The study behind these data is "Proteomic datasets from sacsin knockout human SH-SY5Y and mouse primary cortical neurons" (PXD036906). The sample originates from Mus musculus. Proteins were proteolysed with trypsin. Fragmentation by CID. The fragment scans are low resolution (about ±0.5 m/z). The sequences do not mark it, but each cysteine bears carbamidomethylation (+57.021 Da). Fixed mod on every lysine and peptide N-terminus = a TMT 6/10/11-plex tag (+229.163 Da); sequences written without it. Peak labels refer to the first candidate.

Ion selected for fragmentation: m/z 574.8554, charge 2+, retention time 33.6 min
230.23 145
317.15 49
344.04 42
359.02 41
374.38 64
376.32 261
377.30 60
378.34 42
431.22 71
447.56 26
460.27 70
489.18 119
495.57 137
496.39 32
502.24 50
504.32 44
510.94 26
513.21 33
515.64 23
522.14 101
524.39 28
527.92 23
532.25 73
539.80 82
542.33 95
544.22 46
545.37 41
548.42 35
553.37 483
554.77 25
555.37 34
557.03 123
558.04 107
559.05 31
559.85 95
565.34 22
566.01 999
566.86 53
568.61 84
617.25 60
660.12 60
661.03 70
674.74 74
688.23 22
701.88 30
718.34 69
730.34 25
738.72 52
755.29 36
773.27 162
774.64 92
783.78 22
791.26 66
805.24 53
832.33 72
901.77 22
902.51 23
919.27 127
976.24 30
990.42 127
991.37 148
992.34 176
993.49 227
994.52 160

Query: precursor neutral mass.
1147.696 Da, found by subtracting 1.00728 from the m/z and multiplying the difference by 2.

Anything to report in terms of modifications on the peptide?
Modifications to report: none.

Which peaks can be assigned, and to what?
376.32: y1 +K | 489.18: y2 +L | 617.25: y3 +Q | 718.34: y4 +T | 832.33: y6 +GG | 317.15: b1 +S | 431.22: b3 +GG | 532.25: b4 +T | 660.12: b5 +Q | 773.27: b6 +L | 755.29: b6-H2O | 566.01: precursor-H2O 2+ | 377.30: y1 isotope

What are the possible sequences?
* SGGTQLK: 98%

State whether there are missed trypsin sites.
No missed sites.

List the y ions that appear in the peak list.
y1, y2, y3, y4 and y6.

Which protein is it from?
Extracellular serine/threonine protein kinase FAM20C (Fam20c, Q5MJS3), residues 260 to 266.